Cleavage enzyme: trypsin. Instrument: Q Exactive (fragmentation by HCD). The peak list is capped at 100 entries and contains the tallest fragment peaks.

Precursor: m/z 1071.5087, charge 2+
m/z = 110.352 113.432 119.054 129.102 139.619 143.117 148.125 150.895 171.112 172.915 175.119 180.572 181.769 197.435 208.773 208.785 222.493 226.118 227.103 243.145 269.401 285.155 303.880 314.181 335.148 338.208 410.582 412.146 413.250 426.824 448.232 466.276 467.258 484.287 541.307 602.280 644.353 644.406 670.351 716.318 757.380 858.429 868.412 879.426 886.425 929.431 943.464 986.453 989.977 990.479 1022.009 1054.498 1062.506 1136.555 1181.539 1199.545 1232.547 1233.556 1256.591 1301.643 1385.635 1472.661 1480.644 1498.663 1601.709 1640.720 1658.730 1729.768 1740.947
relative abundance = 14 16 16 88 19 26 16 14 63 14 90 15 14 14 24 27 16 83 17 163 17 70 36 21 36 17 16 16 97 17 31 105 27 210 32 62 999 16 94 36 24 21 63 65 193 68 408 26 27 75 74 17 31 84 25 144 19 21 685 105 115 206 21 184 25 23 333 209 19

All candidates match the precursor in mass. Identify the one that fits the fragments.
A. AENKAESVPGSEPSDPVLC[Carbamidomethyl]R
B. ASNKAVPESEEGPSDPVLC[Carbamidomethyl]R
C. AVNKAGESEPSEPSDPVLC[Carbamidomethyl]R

Candidate C.

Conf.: 99%
Ion assignments:
  175.119 y1
  335.148 y2
  448.232 y3
  644.353 y5
  943.464 y8
  1256.591 y11
  1385.635 y12
  1472.661 y13
  1601.709 y14
  1658.730 y15
  1729.768 y16
  929.431 y17²⁺
  986.453 y18²⁺
  171.112 b2
  285.155 b3
  413.250 b4
  484.287 b5
  541.307 b6
  670.351 b7
  757.380 b8
  886.425 b9
  1199.545 b12
  1498.663 b15
  1054.498 y9-H2O
  1640.720 y15-H2O
  466.276 b5-H2O
  467.258 b5-NH3
  868.412 b9-H2O
  1181.539 b12-H2O
  1480.644 b15-H2O
  143.117 a2
  858.429 a9
  1062.506 precursor-H2O²⁺
  227.103 internal EP
  243.145 internal NK
  314.181 internal NKA